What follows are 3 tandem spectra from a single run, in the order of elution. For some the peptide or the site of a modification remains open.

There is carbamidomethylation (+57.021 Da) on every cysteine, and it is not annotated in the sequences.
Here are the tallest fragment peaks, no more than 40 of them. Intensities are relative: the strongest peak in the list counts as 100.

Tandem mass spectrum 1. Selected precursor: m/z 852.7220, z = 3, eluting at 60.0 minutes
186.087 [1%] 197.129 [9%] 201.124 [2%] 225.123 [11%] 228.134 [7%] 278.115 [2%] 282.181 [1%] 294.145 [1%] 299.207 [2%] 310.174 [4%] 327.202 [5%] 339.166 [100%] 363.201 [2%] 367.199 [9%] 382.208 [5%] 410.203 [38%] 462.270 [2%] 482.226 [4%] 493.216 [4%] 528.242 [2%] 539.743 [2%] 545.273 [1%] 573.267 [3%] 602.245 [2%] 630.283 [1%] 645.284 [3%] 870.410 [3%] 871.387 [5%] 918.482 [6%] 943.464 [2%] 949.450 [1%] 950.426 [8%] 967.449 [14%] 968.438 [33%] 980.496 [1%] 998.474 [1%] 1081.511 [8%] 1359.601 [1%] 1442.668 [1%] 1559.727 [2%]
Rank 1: no confident match

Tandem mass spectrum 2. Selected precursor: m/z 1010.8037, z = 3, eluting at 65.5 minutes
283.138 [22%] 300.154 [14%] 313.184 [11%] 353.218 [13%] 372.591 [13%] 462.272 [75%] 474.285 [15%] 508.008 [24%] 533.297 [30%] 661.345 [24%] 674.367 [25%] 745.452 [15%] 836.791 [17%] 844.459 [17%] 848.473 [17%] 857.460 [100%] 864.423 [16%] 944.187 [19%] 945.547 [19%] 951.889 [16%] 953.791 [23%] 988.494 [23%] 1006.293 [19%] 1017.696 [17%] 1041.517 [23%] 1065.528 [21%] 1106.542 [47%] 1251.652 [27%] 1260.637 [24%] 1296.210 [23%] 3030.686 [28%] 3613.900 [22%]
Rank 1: no reliable match

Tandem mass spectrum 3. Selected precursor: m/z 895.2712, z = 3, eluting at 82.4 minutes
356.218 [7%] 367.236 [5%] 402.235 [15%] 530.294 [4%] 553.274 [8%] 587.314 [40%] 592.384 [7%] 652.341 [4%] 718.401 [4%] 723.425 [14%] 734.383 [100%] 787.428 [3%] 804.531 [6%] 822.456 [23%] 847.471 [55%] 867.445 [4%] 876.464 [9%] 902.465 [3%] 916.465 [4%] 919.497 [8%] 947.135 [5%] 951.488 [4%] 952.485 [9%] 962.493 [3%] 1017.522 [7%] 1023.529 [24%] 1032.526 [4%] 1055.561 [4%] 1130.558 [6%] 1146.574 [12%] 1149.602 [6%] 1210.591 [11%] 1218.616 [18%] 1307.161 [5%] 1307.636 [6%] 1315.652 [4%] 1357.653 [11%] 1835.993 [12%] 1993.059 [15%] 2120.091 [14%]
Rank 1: not identified

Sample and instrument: Sample conditions: organism: Bacillus sp. Digestion enzyme: trypsin.